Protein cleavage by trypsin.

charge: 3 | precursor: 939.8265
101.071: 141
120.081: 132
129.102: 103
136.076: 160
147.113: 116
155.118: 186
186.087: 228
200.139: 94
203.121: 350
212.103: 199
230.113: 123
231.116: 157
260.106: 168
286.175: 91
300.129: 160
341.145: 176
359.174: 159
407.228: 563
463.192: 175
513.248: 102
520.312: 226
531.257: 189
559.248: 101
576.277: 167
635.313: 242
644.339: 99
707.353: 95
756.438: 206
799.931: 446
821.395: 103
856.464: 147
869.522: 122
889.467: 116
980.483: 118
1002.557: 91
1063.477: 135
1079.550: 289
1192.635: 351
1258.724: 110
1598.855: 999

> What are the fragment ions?
mz,ion
147.113,y1 +K
407.228,y3 +PY
520.312,y4 +L
756.438,y6 +HV
869.522,y7 +L
1258.724,y10 +FEI
1598.855,y13 +PNE
799.931,y13^2+
231.116,b2 +VM
359.174,b3 +Q
531.257,b5 +TA
644.339,b6 +L
129.102,y1-H2O
513.248,b5-H2O
203.121,a2
186.087,internal NA
212.103,internal PN
230.113,internal QT
260.106,internal MQ
286.175,internal TAL
300.129,internal NAN
341.145,internal PNE
463.192,internal YNAN
101.071,imm(Q)
120.081,imm(F)
136.076,imm(Y)

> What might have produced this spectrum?
VMQTALYNANIPNEFEILHVLPYK [0.99]

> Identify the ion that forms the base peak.
m/z 1598.855 is labelled y13, which refers to the last 13 residues (PNEFEILHVLPYK), charge 1+.